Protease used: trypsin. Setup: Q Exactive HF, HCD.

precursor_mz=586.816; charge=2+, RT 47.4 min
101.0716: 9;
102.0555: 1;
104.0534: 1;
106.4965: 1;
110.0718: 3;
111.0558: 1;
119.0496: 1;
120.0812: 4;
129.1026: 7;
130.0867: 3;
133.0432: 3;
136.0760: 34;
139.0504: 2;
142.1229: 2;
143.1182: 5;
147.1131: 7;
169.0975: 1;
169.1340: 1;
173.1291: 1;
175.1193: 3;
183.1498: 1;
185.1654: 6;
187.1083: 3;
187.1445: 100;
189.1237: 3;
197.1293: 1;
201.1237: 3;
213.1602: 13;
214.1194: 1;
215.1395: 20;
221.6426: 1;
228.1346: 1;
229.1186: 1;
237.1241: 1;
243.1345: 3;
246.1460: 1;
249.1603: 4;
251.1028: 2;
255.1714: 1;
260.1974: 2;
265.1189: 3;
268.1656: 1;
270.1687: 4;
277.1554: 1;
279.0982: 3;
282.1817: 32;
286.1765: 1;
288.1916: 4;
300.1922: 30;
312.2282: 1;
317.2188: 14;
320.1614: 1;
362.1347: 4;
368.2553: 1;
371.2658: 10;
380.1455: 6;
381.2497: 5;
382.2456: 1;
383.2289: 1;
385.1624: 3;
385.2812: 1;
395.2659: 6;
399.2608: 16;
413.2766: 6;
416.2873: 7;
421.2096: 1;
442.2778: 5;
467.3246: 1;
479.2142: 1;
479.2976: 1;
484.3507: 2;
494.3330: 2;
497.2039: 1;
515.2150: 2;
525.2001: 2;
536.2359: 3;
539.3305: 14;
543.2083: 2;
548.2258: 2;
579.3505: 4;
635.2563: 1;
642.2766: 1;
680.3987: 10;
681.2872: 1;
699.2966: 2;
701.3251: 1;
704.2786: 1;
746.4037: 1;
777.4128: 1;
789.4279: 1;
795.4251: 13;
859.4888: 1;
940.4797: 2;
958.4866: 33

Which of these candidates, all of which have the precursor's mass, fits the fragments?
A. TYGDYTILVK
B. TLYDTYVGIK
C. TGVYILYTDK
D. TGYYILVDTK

Candidate B: TLYDTYVGIK. Totals of matched b and y ions: 2 for A, 9 for B, 2 for C and 1 for D.

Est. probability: 99%
Peak identities:
  129.10 y1-H2O
  130.09 y1-NH3
  136.08 imm Y
  147.11 y1
  187.14 a2
  197.13 b2-H2O
  215.14 b2
  237.12 internal TY-CO
  249.16 internal LY-CO
  251.10 internal YD-CO
  260.20 y2
  265.12 internal TY
  277.16 internal LY
  279.10 internal YD
  300.19 y3-NH3
  317.22 y3
  320.16 internal YVG
  362.13 internal YDT-H2O
  380.15 internal YDT
  399.26 y4-NH3
  416.29 y4
  421.21 internal TYVG
  479.21 internal DTYV
  543.21 internal YDTY
  579.35 y5
  680.40 y6
  777.41 y7-H2O
  795.43 y7
  940.48 y8-H2O
  958.49 y8